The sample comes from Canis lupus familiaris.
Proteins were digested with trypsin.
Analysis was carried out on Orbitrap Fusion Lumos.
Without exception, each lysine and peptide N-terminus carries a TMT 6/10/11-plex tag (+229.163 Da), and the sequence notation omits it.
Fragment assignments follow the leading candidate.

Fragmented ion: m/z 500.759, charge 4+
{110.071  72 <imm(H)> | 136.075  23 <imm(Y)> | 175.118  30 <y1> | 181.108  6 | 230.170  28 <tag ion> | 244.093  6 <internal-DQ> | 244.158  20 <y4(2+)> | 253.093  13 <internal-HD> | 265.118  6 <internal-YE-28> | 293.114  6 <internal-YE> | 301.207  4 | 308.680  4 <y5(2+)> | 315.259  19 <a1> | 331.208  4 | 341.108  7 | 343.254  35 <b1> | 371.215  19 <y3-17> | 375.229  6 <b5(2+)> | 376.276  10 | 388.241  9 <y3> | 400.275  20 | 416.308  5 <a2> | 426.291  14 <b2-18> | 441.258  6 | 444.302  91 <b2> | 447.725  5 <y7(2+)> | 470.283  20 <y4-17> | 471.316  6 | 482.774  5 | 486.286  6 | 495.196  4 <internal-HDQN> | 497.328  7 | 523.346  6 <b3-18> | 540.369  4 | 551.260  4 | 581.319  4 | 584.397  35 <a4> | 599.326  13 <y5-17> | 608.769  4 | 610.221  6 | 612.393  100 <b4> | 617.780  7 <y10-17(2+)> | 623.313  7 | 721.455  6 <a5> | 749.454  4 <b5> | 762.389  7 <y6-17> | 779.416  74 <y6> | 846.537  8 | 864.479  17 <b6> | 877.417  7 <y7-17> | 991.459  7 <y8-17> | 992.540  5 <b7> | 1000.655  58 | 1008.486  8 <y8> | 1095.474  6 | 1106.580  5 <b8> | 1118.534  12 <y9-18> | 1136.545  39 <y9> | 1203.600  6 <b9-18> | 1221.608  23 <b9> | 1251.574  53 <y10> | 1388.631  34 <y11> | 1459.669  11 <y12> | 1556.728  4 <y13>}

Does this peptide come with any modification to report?
No modification to report.

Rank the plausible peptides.
#1 ITPAHDQNDYEVGRR	confident

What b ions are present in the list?
b1, b2, b4, b5, b6, b7, b8 and b9.

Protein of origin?
Valine--tRNA ligase (VARS1, A0A8I3NMY0), residues 592 to 606 (other genes whose proteins hold it: 1).